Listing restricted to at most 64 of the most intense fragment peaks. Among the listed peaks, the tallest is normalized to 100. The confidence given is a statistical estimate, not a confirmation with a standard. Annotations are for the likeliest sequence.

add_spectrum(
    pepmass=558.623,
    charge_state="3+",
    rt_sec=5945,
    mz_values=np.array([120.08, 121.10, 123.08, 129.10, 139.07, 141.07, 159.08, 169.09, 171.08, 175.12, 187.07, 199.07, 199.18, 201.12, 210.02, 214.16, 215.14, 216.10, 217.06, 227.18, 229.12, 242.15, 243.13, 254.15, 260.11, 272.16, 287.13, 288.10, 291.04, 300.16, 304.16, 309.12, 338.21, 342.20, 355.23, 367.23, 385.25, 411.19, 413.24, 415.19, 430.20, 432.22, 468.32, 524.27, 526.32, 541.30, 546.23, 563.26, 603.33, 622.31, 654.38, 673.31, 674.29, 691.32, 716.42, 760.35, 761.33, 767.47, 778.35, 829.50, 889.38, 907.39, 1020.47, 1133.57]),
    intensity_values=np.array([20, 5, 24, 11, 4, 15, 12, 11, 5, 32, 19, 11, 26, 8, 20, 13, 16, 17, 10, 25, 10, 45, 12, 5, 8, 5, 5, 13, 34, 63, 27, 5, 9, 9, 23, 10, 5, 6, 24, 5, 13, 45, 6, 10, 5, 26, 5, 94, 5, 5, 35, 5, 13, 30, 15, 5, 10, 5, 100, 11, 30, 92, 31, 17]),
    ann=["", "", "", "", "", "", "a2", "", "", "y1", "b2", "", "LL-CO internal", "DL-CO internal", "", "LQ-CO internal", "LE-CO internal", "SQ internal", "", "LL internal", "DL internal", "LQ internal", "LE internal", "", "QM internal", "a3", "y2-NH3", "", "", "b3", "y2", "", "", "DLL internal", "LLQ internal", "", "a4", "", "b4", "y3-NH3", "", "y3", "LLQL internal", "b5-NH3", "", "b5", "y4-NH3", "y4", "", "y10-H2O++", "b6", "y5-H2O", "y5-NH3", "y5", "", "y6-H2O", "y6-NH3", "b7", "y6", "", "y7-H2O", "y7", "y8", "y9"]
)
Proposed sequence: ADLLQLLESQMQER
Confidence: high
Mods: none
Share of listed intensity explained: 78%
Bond coverage: 12 of 13
Order taken from the database: A1-D2

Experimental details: This sample is of Homo sapiens origin. Fragmentation technique: HCD.